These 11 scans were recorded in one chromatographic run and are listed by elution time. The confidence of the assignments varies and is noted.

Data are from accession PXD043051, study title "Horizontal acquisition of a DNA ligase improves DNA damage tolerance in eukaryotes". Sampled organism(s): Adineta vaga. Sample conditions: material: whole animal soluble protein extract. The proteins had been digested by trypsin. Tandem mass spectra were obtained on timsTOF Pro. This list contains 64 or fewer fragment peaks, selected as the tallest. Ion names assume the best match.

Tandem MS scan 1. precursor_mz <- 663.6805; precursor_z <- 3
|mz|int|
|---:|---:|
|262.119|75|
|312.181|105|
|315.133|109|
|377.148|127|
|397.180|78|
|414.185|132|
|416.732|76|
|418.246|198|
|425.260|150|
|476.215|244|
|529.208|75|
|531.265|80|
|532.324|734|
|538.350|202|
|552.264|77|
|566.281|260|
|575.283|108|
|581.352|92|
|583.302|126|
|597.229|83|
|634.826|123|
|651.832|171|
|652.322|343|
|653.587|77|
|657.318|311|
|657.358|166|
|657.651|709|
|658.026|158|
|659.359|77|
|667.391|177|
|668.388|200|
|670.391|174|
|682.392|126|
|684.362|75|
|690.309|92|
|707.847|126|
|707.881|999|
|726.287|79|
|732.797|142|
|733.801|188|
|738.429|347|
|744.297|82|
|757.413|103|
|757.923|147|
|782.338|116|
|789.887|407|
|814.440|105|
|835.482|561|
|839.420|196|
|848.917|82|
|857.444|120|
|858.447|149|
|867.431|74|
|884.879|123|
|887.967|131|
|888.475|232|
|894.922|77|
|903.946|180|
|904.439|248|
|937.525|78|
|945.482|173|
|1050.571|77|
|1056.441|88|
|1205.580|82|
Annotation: 416.732 (y7^2+), 476.215 (b4), 575.283 (b5), 657.358 (y5-NH3), 659.359 (y11^2+), 707.881 (y12^2+), 757.413 (y13^2+), 814.440 (y14^2+), 887.967 (y15^2+), 888.475 (y15^2+ M+1), 945.482 (y16^2+)
Peptide call: VDFNVPLDKETGQVK(cam)DK (very low, 30%)

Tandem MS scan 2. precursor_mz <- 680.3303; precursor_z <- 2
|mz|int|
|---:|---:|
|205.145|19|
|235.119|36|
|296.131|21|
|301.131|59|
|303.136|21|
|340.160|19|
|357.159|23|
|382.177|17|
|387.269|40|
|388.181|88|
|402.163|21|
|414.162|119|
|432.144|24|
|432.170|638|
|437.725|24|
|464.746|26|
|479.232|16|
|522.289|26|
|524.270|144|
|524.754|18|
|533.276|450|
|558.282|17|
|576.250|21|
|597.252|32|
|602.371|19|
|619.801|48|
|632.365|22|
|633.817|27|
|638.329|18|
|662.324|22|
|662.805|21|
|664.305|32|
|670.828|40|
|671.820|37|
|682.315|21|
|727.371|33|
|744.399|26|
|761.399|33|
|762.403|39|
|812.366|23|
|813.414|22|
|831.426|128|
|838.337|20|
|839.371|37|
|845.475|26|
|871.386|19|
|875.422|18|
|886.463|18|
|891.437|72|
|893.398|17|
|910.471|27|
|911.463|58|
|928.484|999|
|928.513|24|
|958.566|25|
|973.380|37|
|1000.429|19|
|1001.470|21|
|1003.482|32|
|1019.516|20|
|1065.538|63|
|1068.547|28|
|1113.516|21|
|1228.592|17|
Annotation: 235.119 (int. HP), 301.131 (int. YH), 387.269 (y3), 414.162 (b3-H2O), 432.170 (b3), 464.746 (y8^2+), 524.270 (y9-H2O^2+), 524.754 (y9-NH3^2+), 533.276 (y9^2+), 671.820 (parent-NH3^2+), 727.371 (y6-NH3), 744.399 (y6), 813.414 (y7-H2O), 831.426 (y7), 910.471 (y8-H2O), 911.463 (y8-NH3), 928.484 (y8), 973.380 (b8), 1065.538 (y9), 1228.592 (y10)
Peptide call: MYHPSNNELVR (high, 99%)
Mass error: +4.4 ppm
Intensity explained: 72%
Residues the ladder does not order: N6-E8, L9-R11

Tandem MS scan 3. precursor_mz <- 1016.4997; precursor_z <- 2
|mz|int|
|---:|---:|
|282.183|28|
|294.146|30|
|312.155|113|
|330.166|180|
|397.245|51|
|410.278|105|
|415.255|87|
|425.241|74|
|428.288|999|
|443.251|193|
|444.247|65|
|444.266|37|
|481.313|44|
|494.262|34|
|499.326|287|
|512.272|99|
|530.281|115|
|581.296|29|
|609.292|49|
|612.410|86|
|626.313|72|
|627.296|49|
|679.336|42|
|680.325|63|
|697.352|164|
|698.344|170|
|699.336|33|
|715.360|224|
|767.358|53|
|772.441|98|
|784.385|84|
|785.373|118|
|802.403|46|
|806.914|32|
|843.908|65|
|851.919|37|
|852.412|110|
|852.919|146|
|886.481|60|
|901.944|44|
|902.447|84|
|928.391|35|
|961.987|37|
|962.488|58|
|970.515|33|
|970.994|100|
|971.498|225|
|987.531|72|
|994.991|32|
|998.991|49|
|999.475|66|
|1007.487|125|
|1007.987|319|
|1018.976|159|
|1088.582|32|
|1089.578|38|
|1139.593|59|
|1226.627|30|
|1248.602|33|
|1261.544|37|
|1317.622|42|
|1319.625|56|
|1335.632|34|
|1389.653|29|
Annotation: 282.183 (int. LAP), 312.155 (b3-H2O), 330.166 (b3), 410.278 (y4-H2O), 415.255 (a4), 425.241 (b4-H2O), 428.288 (y4), 443.251 (b4), 494.262 (y9^2+), 499.326 (y5), 512.272 (b5-H2O), 530.281 (b5), 612.410 (y6), 626.313 (b6-H2O), 627.296 (b6-NH3), 697.352 (b7-H2O), 698.344 (b7-NH3), 715.360 (b7), 767.358 (b8-NH3), 772.441 (y7), 784.385 (b8), 851.919 (y16^2+), 886.481 (y8), 970.515 (y9-NH3), 987.531 (y9), 1007.487 (parent-H2O^2+), 1007.987 (parent-NH3^2+), 1088.582 (y10), 1089.578 (y10 M+1), 1248.602 (y11), 1317.622 (y12)
Peptide call: ETVLSNAS(-h2o)C(cam)TTNC(cam)LAPLAK (low, 60%); alternatively ETVLS(-h2o)NASC(cam)TTNC(cam)LAPLAK (very low, 20%)

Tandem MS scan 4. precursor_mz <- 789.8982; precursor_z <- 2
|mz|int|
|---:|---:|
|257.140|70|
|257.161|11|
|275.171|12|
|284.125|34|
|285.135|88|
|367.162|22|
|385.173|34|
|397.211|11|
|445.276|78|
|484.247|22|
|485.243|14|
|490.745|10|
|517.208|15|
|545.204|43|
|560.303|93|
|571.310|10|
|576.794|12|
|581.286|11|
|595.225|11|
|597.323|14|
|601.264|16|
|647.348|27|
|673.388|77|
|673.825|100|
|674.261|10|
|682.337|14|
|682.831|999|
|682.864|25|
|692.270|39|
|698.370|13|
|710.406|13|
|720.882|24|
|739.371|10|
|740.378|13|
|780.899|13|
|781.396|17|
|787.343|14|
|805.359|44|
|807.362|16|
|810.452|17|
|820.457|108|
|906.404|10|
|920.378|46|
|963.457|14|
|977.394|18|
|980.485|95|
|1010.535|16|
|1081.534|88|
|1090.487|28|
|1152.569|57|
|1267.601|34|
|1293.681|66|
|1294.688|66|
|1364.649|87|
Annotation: 257.140 (a2), 285.135 (b2), 397.211 (y3), 484.247 (y4), 597.323 (y5), 647.348 (y11^2+), 682.337 (b6), 710.406 (y6), 720.882 (y12^2+), 780.899 (parent-NH3^2+), 781.396 (parent-NH3^2+ M+1), 1010.535 (y8), 1293.681 (y11), 1294.688 (y11 M+1)
Peptide call: HFPSVNWLISYSK at M+1 (low, 50%)

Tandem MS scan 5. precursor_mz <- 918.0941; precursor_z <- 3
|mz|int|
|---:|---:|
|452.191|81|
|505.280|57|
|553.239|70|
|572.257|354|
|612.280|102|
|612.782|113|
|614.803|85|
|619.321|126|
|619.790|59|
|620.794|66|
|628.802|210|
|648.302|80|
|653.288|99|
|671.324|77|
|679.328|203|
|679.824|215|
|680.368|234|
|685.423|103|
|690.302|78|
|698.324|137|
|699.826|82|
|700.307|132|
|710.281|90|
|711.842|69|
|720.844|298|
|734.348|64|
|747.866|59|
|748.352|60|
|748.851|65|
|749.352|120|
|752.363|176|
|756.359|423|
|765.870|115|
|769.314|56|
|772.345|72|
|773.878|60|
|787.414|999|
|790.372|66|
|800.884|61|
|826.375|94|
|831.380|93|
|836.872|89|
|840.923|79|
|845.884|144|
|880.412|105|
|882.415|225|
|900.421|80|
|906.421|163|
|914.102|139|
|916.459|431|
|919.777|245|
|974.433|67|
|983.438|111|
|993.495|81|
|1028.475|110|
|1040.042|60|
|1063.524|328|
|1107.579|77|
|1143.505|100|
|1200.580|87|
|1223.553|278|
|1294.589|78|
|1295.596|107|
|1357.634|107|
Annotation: 452.191 (b4), 505.280 (y4), 553.239 (b5), 572.257 (b10^2+), 619.321 (y5), 619.790 (b11-H2O^2+), 628.802 (b11^2+), 679.328 (b12^2+), 679.824 (b12^2+ M+1), 698.324 (y12^2+), 700.307 (b6), 748.851 (y13^2+), 769.314 (b7-H2O), 882.415 (b8-H2O), 900.421 (b8), 1028.475 (b9), 1143.505 (b10), 1294.589 (b23-H2O^2+), 1357.634 (b12)
Peptide call: ANHETFSIQDITNACFEP(ox)VNQMVK (fairly high, 85%)
Mass error: -1.0 ppm
Intensity explained: 27%
Residues the ladder does not order: A1-E4, S7-I8, N13-V19, Q21-K24

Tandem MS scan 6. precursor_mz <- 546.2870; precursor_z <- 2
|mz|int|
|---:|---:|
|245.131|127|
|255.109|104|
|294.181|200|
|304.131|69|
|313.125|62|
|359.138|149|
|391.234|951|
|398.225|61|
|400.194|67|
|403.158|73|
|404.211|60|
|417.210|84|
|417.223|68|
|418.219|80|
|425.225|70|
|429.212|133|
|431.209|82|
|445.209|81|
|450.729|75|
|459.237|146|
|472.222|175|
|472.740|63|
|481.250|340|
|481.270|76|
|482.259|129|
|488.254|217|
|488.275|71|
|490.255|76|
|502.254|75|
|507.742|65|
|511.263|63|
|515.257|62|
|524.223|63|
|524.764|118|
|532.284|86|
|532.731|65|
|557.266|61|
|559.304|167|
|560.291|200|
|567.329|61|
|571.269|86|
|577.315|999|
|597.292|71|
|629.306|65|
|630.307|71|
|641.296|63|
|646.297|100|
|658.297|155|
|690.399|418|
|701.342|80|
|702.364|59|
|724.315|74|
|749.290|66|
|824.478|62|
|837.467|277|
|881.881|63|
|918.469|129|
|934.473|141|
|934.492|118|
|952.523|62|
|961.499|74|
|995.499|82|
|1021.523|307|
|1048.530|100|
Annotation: 245.131 (int. PF), 255.109 (b3), 294.181 (y2), 391.234 (y3), 431.209 (int. WPF), 502.254 (y8-NH3^2+), 515.257 (b5), 559.304 (y4-H2O), 560.291 (y4-NH3), 577.315 (y4), 690.399 (y5), 701.342 (b6), 837.467 (y6)
Peptide call: AS(-h2o)NFLWPFK (fairly high, 85%)
Mass error: -0.5 ppm
Intensity explained: 43%
Residues the ladder does not order: A1-N3, F8-K9

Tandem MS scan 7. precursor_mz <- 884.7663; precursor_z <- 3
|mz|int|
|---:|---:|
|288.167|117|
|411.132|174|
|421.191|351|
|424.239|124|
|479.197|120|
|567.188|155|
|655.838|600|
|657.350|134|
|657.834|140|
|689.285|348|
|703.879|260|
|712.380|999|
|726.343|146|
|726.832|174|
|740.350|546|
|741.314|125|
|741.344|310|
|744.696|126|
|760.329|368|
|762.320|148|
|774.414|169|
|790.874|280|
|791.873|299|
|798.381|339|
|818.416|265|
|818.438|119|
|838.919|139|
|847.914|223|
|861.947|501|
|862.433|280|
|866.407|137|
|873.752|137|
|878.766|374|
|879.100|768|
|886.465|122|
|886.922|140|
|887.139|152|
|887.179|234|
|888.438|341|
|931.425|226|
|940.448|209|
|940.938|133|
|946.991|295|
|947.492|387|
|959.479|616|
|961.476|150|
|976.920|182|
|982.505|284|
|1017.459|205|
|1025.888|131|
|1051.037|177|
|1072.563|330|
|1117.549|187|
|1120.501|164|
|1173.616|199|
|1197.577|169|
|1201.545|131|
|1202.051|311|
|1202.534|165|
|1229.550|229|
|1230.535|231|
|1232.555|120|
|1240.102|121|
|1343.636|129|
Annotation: none
Peptide call: unassigned

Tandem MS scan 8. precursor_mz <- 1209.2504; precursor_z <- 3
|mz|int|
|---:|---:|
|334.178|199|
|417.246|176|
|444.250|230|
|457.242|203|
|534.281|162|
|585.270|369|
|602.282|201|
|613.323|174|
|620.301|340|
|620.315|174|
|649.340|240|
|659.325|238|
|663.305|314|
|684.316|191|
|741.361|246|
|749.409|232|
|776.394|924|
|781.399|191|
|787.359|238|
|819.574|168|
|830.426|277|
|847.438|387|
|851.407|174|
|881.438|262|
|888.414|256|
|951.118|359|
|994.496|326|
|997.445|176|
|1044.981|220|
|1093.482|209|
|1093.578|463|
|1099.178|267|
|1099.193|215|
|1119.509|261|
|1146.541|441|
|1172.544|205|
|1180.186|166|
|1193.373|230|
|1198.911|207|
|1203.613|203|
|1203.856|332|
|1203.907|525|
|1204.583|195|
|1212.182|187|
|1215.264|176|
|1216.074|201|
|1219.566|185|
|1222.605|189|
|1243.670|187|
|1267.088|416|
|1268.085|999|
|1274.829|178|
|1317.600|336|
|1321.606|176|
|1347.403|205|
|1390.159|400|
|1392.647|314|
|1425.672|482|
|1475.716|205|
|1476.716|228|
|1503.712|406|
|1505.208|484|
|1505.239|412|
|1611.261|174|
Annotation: 334.178 (b3), 620.301 (b6), 659.325 (b7-H2O), 776.394 (b8), 847.438 (b9), 851.407 (y6-NH3), 994.496 (b10), 1093.578 (b11), 1216.074 (b23^2+), 1267.088 (y21^2+), 1390.159 (y23^2+), 1425.672 (y24^2+), 1503.712 (y26^2+), 1611.261 (y28^2+)
Peptide call: IGYASQGVAFVPISGWHGDN(deam)MIEPTEKM(ox)PWYK (very low, 35%); alternatively IGYASQGVAFVPISGWHGDN(deam)M(ox)IEPTEKMPWYK (very low, 10%); alternatively IGYASQGVAFVPISGWHGDN(deam)MIEPTEKMP(ox)WYK (very low, 5%); alternatively IGYASQGVAFVPISGWHGDN(deam)MIEPTEKMPW(ox)YK (very low, 5%)

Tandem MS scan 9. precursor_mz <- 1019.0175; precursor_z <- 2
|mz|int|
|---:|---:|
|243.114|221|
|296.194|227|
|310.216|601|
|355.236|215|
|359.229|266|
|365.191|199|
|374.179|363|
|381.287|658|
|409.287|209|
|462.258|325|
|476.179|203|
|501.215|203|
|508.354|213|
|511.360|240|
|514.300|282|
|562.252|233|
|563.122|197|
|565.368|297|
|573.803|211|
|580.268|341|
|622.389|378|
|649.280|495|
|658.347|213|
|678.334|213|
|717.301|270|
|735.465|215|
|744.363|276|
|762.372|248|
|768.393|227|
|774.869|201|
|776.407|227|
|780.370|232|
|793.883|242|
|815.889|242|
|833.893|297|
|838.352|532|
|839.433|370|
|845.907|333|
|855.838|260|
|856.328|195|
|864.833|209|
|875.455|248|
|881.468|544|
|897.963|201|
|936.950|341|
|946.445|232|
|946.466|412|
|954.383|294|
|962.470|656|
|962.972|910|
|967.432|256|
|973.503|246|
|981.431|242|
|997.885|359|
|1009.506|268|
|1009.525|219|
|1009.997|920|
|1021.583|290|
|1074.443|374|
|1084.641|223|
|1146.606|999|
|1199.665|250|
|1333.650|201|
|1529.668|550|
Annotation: 296.194 (int. PVV), 310.216 (b3), 355.236 (int. VVVG), 381.287 (a4), 409.287 (b4), 462.258 (y4), 508.354 (b5), 565.368 (b6), 622.389 (b7), 678.334 (y6), 735.465 (b8), 838.352 (y7), 962.470 (y18^2+), 962.972 (y18^2+ M+1), 1009.997 (parent-H2O^2+), 1084.641 (b11), 1199.665 (b12), 1529.668 (y14)
Peptide call: LPVVVGGLLDVDC(cam)SEDSIK + a sodium ion in place of a proton (+21.982 Da) (site open) (fairly high, 90%)

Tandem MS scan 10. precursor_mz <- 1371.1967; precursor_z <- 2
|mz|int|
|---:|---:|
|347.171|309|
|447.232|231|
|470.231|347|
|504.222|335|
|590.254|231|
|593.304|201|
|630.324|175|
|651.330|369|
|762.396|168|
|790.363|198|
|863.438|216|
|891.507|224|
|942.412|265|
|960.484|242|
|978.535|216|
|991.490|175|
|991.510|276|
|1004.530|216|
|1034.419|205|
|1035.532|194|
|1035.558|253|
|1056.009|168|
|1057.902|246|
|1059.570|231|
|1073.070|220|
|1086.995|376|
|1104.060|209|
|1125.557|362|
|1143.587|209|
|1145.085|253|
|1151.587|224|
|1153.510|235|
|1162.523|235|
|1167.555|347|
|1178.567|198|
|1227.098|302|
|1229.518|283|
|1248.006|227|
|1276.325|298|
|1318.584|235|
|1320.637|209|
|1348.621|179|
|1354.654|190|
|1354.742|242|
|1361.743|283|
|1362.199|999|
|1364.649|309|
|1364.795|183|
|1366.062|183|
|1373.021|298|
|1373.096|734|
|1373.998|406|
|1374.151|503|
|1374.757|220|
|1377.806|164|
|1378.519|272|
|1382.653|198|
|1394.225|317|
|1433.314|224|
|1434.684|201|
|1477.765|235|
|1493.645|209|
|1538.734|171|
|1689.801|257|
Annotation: 593.304 (b5), 891.507 (y8), 978.535 (y9), 991.490 (b9), 1035.558 (y10)
Peptide call: NLIDHGINNIVC(cam)IGGDGSLTGANLFR at M+1 (low, 40%); alternatively NLIDHGIN(deam)NIVC(cam)IGGDGSLTGANLFR (very low, 10%); alternatively NLIDHGINN(deam)IVC(cam)IGGDGSLTGANLFR (very low, 5%)

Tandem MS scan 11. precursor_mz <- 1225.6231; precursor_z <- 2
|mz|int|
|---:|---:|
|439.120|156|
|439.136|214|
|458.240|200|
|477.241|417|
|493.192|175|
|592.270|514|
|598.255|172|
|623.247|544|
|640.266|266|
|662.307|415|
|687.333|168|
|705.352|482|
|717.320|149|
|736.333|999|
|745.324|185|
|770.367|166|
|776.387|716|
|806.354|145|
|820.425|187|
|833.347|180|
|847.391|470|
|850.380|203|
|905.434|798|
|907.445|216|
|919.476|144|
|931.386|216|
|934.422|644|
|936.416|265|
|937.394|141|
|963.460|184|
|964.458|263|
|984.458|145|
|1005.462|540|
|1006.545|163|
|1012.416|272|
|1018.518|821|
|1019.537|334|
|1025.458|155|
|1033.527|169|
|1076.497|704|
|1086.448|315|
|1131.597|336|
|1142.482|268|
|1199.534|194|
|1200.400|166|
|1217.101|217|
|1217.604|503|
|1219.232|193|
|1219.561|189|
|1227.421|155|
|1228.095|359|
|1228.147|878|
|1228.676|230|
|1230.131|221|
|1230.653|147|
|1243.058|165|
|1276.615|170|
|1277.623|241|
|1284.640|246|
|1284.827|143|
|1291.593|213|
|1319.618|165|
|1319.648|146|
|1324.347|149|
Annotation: none
Peptide call: none found